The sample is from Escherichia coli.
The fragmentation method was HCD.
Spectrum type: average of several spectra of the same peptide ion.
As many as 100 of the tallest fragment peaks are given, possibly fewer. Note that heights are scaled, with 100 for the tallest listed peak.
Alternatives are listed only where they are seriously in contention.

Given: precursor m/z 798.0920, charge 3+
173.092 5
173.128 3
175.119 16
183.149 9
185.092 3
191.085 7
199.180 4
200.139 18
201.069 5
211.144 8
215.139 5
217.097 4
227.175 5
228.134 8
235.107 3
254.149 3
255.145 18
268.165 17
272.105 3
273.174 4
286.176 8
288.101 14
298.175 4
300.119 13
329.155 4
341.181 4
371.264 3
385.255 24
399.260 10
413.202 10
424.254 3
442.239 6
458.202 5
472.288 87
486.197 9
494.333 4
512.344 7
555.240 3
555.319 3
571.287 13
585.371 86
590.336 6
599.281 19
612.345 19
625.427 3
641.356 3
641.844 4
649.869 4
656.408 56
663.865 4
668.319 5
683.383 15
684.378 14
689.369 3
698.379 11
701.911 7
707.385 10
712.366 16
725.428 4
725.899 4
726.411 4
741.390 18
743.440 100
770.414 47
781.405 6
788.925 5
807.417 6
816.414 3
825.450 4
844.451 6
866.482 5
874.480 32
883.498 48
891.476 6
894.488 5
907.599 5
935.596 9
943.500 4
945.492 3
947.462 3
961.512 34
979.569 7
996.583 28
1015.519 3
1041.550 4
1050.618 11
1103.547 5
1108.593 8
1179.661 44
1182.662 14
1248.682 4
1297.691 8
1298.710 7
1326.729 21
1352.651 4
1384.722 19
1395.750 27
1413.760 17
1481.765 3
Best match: ATLLLLGM[Carbamidomethyl]GLDEFSMSAISIPR (95%)
Chemical formula: C106H178N26O32S2
Theoretical neutral mass: 2391.2542 Da
Protein's organism: Escherichia coli
Order not fixed by the main ion series: A1-T2, G7-L10, D11-F13, I20-P21
Peak identities:
b_2: 173.092
y_1: 175.119
IP-CO internal: 183.149
LL-CO internal: 199.180
IP internal: 211.144
TL internal: 215.139
FS-H2O internal: 217.097
LL internal: 227.175
y_4-NH3²⁺: 228.134
FS internal: 235.107
y_2-NH3: 255.145
b_3-H2O: 268.165
b_3: 286.176
SIP internal: 298.175
a_4: 371.264
y_3: 385.255
b_4: 399.260
y_4: 472.288
b_5-H2O: 494.333
b_5: 512.344
y_5: 585.371
b_6: 625.427
y_6: 656.408
y_12-NH3²⁺: 668.319
y_7-H2O: 725.428
y_7-NH3: 726.411
y_7: 743.440
y_8: 874.480
y_9-H2O: 943.500
y_9: 961.512
y_12: 1352.651